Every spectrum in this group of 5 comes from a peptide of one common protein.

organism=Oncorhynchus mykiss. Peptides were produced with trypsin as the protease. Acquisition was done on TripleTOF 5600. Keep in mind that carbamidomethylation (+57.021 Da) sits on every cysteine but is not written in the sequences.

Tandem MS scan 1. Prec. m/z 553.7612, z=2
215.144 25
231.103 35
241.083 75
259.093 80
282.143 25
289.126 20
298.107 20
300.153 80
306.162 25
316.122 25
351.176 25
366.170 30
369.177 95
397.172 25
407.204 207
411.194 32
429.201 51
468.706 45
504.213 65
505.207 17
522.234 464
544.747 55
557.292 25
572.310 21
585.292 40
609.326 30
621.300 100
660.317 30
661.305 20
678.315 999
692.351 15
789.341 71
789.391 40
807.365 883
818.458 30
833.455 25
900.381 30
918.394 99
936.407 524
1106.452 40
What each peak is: [(306.162, "y2 +MR"), (407.204, "y3 +T"), (522.234, "y4 +D"), (621.300, "y5 +V"), (678.315, "y6 +G"), (807.365, "y7 +E"), (936.407, "y8 +E"), (468.706, "y8++"), (300.153, "b3 +GLE"), (429.201, "b4 +E"), (585.292, "b6 +GV"), (505.207, "y4-NH3"), (660.317, "y6-H2O"), (661.305, "y6-NH3"), (789.341, "y7-H2O"), (918.394, "y8-H2O"), (282.143, "b3-H2O"), (411.194, "b4-H2O"), (557.292, "a6"), (544.747, "prec-H2O++"), (241.083, "int(EE-H2O)"), (259.093, "int(EE)")]
Peptide call: GLEEGVDTMR (prob. 99%)

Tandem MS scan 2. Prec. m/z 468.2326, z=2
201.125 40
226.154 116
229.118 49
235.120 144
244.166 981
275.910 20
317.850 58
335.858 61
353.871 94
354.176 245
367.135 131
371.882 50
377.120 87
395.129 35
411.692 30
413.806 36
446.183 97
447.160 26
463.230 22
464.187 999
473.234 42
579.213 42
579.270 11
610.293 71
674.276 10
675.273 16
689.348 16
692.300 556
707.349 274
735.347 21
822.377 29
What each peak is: [(244.166, "y2 +PK"), (473.234, "y4 +ND"), (610.293, "y5 +H"), (707.349, "y6 +P"), (354.176, "y6++"), (822.377, "y7 +D"), (411.692, "y7++"), (229.118, "b2 +LD"), (463.230, "b4 +PH"), (692.300, "b6 +ND"), (226.154, "y2-H2O"), (675.273, "b6-NH3"), (201.125, "a2"), (235.120, "int(PH)"), (367.135, "int(HND)"), (464.187, "int(DPHN)")]
Peptide call: LDPHNDPK (prob. 99%)

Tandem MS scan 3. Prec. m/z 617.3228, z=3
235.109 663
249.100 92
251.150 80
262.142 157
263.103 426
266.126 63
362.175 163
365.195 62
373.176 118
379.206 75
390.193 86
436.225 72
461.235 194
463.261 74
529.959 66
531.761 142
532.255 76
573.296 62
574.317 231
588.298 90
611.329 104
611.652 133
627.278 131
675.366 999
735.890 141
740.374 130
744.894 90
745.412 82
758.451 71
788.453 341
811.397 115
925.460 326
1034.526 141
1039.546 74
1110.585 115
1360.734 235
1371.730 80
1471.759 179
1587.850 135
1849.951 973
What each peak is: [(262.142, "y2 +DK"), (390.193, "y3 +Q"), (461.235, "y4 +A"), (574.317, "y5 +L"), (675.366, "y6 +T"), (788.453, "y7 +L"), (463.261, "y8++ +H"), (1039.546, "y9 +N"), (1110.585, "y10 +A"), (1360.734, "y12 +HL"), (744.894, "y13++ +Q"), (1587.850, "y14 +V"), (529.959, "y14+++"), (263.103, "b2 +DF"), (362.175, "b3 +V"), (627.278, "b5 +QH"), (740.374, "b6 +L"), (811.397, "b7 +A"), (925.460, "b8 +N"), (531.761, "b9++ +H"), (588.298, "b10++ +L"), (373.176, "y3-NH3"), (1471.759, "y13-NH3"), (735.890, "y13-H2O++"), (1371.730, "b12-H2O"), (235.109, "a2"), (611.329, "prec-H2O+++"), (611.652, "prec-NH3+++"), (1849.951, "prec"), (251.150, "int(HL)"), (266.126, "int(QH)"), (365.195, "int(VQH)"), (379.206, "int(QHL)")]
Peptide call: DFVQHLANHLTLAQDK (prob. 99%)

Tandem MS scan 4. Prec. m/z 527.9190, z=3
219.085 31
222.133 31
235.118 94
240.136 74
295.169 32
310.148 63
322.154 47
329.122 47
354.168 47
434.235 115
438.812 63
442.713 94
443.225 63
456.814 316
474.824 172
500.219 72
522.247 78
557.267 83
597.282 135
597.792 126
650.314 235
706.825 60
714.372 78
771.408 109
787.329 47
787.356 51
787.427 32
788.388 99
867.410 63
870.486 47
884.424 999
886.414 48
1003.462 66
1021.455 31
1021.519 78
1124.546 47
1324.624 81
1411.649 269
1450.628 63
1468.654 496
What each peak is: [(434.235, "y4"), (650.314, "y6 +SE"), (787.356, "y7 +H"), (884.424, "y8 +P"), (442.713, "y8++"), (597.282, "y11++ +ATH"), (1324.624, "y12 +M"), (1411.649, "y13 +S"), (1468.654, "y14 +G"), (867.410, "y8-NH3"), (1003.462, "y9-H2O"), (1450.628, "y14-H2O"), (240.136, "b3-H2O"), (522.247, "prec-NH3+++"), (235.118, "int(HP)")]
Peptide call: LGSMATHPHSETGTR (prob. 99%)

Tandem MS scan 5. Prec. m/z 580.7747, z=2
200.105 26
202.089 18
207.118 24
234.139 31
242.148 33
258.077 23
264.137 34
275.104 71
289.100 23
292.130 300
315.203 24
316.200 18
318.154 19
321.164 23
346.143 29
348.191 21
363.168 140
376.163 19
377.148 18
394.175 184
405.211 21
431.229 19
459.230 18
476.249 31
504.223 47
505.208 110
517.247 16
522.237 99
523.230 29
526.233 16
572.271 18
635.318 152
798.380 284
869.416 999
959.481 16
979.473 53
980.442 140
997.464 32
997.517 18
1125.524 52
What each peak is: [(394.175, "y3 +CSK"), (522.237, "y4 +Q"), (635.318, "y5 +L"), (798.380, "y6 +Y"), (869.416, "y7 +A"), (997.464, "y8 +Q"), (292.130, "b2 +YQ"), (363.168, "b3 +A"), (526.233, "b4 +Y"), (376.163, "y3-H2O"), (377.148, "y3-NH3"), (504.223, "y4-H2O"), (505.208, "y4-NH3"), (979.473, "y8-H2O"), (980.442, "y8-NH3"), (275.104, "b2-NH3"), (346.143, "b3-NH3"), (264.137, "a2"), (572.271, "prec-NH3++"), (242.148, "int(LQ)"), (348.191, "int(AYL)"), (405.211, "int(YLQ)"), (476.249, "int(QAYL)")]
Peptide call: YQAYLQCSK (prob. 99%)

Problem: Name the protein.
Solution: VWFA domain-containing protein (LOC110501989, A0A8C7W8L1).

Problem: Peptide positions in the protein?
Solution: LDPHNDPK (22-29), YQAYLQCSK (288-296), LGSMATHPHSETGTR (693-707), DFVQHLANHLTLAQDK (903-918), GLEEGVDTMR (1007-1016).

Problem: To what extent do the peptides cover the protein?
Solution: 58 of 1070 amino acid residues (5%).